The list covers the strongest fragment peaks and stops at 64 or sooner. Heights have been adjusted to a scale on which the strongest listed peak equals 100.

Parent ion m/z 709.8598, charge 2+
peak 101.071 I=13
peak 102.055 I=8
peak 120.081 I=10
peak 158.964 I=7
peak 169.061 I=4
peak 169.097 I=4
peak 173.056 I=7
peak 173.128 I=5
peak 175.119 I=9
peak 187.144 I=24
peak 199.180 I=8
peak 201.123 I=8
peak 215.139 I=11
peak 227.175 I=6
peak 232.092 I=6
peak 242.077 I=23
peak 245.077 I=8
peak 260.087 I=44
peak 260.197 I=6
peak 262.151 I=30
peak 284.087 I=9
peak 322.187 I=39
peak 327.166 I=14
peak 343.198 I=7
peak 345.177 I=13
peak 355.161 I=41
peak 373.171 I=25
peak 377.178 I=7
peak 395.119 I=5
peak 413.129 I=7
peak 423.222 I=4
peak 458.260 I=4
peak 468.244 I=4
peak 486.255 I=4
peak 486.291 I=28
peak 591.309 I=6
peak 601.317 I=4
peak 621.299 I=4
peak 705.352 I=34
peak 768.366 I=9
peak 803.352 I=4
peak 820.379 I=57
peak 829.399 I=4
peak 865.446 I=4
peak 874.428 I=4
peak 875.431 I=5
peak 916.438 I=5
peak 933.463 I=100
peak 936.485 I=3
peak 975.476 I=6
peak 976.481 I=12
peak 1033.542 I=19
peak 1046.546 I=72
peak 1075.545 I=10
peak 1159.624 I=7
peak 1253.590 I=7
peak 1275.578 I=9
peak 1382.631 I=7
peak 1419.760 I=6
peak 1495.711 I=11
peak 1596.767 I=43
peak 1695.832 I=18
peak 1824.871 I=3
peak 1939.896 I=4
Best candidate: DGSIILDNTLDSR
Est. probability: 0.99
Modified residues: none; Theoretical neutral mass: 1417.7049 Da; Share of listed intensity explained: 61%; Cleavages seen: 10 of 12; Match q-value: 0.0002; Precursor neutral mass: 1417.705 Da; Order not shown by the fragments: D1-G2, T9-L10
Annotated peaks:
b2: 173.056
int. SI-CO: 173.128
y1: 175.119
int. TL-CO: 187.144
int. II-CO: 199.180
int. SI: 201.123
int. TL: 215.139
int. II: 227.175
a3: 232.092
b3-H2O: 242.077
b3: 260.087
y2: 262.151
a4: 345.177
b4-H2O: 355.161
b4: 373.171
y3: 377.178
a5: 458.260
b5-H2O: 468.244
b5: 486.255
y5: 591.309
y6: 705.352
y7-NH3: 803.352
y7: 820.379
y8-NH3: 916.438
y8: 933.463
y9: 1046.546
y10: 1159.624

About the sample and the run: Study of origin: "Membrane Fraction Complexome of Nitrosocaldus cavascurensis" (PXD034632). Source species: Candidatus Nitrosocaldus cavascurensis. Sample details: material: cell membrane fraction; medium: freshwater medium with 1 mM ammonium chloride and 1 mM pyruvate; setting: bioreactor batch culture at 68 °C, pH 7.0; extract: n-dodecyl-beta-D-maltoside solubilized membrane proteins, blue-native PAGE gel bands. Digestion protease: trypsin. Instrument of acquisition: Q Exactive HF. Where isotope peaks gave a fragment's charge, it was converted to its singly charged m/z.